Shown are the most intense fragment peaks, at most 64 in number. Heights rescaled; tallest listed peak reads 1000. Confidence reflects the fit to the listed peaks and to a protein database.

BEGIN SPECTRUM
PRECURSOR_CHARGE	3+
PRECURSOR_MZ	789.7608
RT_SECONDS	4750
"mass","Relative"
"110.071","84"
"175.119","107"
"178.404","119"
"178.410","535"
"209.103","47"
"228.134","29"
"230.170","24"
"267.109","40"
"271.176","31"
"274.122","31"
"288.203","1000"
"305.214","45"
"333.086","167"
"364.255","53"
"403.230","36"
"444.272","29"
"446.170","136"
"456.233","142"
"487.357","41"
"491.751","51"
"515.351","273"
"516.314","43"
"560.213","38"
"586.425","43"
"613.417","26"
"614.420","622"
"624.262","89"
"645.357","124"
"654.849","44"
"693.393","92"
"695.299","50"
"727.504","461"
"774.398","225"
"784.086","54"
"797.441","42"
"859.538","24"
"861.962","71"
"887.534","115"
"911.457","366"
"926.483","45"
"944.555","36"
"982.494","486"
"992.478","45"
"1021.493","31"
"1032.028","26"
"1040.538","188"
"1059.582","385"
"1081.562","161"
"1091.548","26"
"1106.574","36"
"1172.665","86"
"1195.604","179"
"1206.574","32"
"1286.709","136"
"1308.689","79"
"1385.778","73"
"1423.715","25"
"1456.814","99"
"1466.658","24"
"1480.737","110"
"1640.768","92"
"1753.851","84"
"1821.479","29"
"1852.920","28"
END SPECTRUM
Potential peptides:
1) (tmtpro)-PLVLC(cam)GDLNVAHEEIDLR (near certain)
Modifications: a TMTpro tag on the N-terminus and carbamidomethylation on C5
Monoisotopic mass: 2366.2589 Da
Intensity explained: 84%
Protein: DNA repair nuclease/redox regulator APEX1 (APEX1, P27695)
Protein positions: 204-221
Observed mass: 2366.261 Da
Order taken from the database: P1-L2
Annotated peaks:
175.119,y1 +R
288.203,y2 +L
403.230,y3 +D
516.314,y4 +I
645.357,y5 +E
774.398,y6 +E
911.457,y7 +H
456.233,y7++
982.494,y8 +A
491.751,y8++
1081.562,y9 +V
1195.604,y10 +N
1308.689,y11 +L
654.849,y11++
1423.715,y12 +D
1480.737,y13 +G
1640.768,y14 +C(cam)
1753.851,y15 +L
1852.920,y16 +V
515.351,b2 +(tmtpro)-PL
614.420,b3 +V
727.504,b4 +L
887.534,b5 +C(cam)
944.555,b6 +G
1059.582,b7 +D
1172.665,b8 +L
1286.709,b9 +N
1385.778,b10 +V
1456.814,b11 +A
797.441,b12++ +H
861.962,b13++ +E
926.483,b14++ +E
1040.538,b16++ +ID
271.176,y2-NH3
1032.028,b16-NH3++
487.357,a2
586.425,a3
859.538,a5
784.086,parent-NH3+++
209.103,internal AH
228.134,internal LN
267.109,internal HE
274.122,internal LC(cam)
333.086,internal C(cam)GD
446.170,internal LC(cam)GD
110.071,Imm-H
305.214,intact tag

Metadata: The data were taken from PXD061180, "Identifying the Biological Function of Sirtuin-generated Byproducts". Species sampled: Homo sapiens. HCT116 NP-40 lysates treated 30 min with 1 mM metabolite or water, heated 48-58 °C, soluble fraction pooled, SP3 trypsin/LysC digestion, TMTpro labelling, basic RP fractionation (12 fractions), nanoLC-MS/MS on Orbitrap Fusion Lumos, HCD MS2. Conditions of this sample: strain: HCT116; material: cell lysate; extract: soluble fraction after 48-58 °C heat gradient; multiplexed treatments: water control, O-acetyl-ADP-ribose, ADP-ribose, nicotinamide, NAD, AMP (1 mM each). The proteins were cleaved with trypsin. Fragmentation was carried out by HCD, with Orbitrap Fusion Lumos as the instrument.